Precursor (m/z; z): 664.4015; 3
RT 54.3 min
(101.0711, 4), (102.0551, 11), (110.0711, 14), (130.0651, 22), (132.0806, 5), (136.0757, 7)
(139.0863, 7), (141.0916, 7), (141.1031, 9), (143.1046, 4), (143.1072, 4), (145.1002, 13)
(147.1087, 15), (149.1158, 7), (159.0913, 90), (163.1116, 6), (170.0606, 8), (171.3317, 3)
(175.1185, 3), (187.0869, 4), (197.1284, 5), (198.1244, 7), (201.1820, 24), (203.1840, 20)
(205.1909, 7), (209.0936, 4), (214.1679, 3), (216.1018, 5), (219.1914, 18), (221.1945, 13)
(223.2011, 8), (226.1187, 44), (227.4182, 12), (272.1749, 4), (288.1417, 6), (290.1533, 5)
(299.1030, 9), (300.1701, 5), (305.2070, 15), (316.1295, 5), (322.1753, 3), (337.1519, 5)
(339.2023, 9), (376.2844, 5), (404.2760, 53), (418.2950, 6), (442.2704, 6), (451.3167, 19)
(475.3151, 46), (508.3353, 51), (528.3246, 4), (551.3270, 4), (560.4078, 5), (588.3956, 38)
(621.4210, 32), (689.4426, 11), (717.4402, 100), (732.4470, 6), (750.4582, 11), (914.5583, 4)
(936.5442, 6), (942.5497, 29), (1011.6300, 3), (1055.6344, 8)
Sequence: [+304.2054]-VALEPQLWELGK[+304.2054]
Assignment confidence: 90%
Mods: an iTRAQ 8-plex tag on the N-terminus and an iTRAQ 8-plex tag on K12 | Calculated mass: 1990.1713 Da | Precursor error: +5.7 ppm | Cleavages seen: 10 of 11 | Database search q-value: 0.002 | Observed mass: 1990.183 Da | Order not shown by the fragments: P5-Q6
Fragment assignments:
101.0711 → Imm-Q
102.0551 → Imm-E
159.0913 → Imm-W
198.1244 → internal PQ-CO
226.1187 → internal PQ
272.1749 → internal LW-CO
300.1701 → internal LW
316.1295 → internal WE
339.2023 → internal PQL
376.2844 → a1
404.2760 → b1
451.3167 → y1
475.3151 → b2
508.3353 → y2
560.4078 → a3
588.3956 → b3
621.4210 → y3
689.4426 → a4
717.4402 → b4
732.4470 → y4-H2O
750.4582 → y4
914.5583 → a6
936.5442 → y5
942.5497 → b6
1055.6344 → b7

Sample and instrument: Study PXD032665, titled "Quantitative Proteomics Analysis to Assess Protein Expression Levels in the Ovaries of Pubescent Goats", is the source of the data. This one is from Capra hircus. Ovarian proteins extracted, trypsin digested, iTRAQ labelled and pooled; Easy-nLC 1200 C18 nano-LC (60 min gradient) coupled to Orbitrap Exploris 480, nano-ESI positive, data-dependent acquisition with HCD. Sample conditions: strain: Anhui white goat; material: ovary; itraq mix: prepubertal and pubertal ovaries. The protease here was trypsin.